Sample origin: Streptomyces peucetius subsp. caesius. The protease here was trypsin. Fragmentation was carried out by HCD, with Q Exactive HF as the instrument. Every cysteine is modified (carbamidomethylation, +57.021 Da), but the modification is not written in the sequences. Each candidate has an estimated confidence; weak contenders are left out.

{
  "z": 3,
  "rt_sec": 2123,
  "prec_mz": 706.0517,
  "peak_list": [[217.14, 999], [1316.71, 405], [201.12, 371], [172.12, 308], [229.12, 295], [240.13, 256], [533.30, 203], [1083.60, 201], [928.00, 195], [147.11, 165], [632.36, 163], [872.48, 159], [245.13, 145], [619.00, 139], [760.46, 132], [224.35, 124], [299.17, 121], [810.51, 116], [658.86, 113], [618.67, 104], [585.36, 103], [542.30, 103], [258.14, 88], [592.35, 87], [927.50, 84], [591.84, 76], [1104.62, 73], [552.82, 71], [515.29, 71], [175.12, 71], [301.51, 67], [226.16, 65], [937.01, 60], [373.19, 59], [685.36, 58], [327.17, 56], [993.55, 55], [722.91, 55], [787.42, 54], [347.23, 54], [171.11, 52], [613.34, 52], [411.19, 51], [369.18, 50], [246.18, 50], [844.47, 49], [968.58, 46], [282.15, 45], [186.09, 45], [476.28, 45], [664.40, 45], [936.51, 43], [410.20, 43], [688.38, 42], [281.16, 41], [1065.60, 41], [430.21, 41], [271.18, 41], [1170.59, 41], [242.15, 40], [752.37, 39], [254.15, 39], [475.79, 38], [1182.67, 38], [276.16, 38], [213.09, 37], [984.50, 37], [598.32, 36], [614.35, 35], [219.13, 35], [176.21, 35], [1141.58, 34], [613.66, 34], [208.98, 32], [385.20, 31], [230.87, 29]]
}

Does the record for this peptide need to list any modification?
No, there is none to report.

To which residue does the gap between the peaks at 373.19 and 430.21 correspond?
The match is glycine (G): gap 57.02, residue mass 57.02.

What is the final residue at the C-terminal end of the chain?
K (lysine).

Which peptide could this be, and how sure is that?
MIQGLEKPDSGSIKVGETVK
Estimated confidence: near certain

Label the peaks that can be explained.
y1 147.11
internal GL 171.11
internal QG 186.09
internal SI 201.12
internal PD 213.09
a2 217.14
internal KP 226.16
internal IQ 242.15
b2 245.13
y2 246.18
y5-18(2+) 258.14
internal IQG 299.17
y3 347.23
b3 373.19
b4 430.21
y4 476.28
y5-18 515.29
y5 533.30
y11(2+) 552.82
y6-18 614.35
y6 632.36
y13(2+) 658.86
y14(2+) 722.91
y7 760.46
y15(2+) 787.42
y17(2+) 872.48
y18-18(2+) 927.50
y18-17(2+) 928.00
y18(2+) 936.51
y18(2+) iso1 937.01
y11 1104.62
y13 1316.71
Looks chimeric with: DLVDGTPKPVLEK, charge 2, m/z 705.90; its peaks: b2 229.12, y2 276.16, y5 585.36, y7 810.51, y9 968.58, y10 1083.60, y11 1182.67